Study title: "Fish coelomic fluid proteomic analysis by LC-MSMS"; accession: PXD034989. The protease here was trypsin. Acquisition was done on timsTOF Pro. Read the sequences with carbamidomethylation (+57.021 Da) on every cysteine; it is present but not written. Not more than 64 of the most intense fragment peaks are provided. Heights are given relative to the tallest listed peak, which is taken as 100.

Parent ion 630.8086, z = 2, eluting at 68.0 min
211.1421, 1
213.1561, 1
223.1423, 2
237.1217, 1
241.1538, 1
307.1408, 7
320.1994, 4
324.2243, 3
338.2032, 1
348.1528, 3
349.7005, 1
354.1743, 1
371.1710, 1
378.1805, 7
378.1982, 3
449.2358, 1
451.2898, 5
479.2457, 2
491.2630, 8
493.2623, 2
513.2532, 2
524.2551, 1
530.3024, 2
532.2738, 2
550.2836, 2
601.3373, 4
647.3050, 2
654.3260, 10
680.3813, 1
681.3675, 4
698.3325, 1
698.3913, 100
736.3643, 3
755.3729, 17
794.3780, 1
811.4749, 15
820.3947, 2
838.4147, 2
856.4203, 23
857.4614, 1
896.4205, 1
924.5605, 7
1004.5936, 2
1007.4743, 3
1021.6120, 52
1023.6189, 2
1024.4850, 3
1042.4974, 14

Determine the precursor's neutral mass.
1259.603 Da, which is the difference m/z − 1.00728 multiplied by 2.

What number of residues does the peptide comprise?
10 residues.

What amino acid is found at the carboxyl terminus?
K (lysine).

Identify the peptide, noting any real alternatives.
AFWTTYLACK - 99%

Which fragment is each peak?
307.1408: y(2); 378.1805: y(3); 491.2630: y(4); 654.3260: y(5); 755.3729: y(6); 856.4203: y(7); 1042.4974: y(8); 838.4147: y(7)-H2O; 1024.4850: y(8)-H2O; 378.1982: internal-TYL; 449.2358: internal-TYLA; 479.2457: internal-TTYL

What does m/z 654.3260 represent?
Peak m/z 654.3260 -> y(5): the last 5 residues (YLACK), charge 1+.

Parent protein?
Prothrombin (Q5NKF9, Oncorhynchus mykiss), residues 81 to 90 (not unique: other genes encoding it, 2).

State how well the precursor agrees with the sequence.
The calculated m/z is 630.8077, so the error is +1.4 ppm.

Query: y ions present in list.
y2, y3, y4, y5, y6, y7 and y8.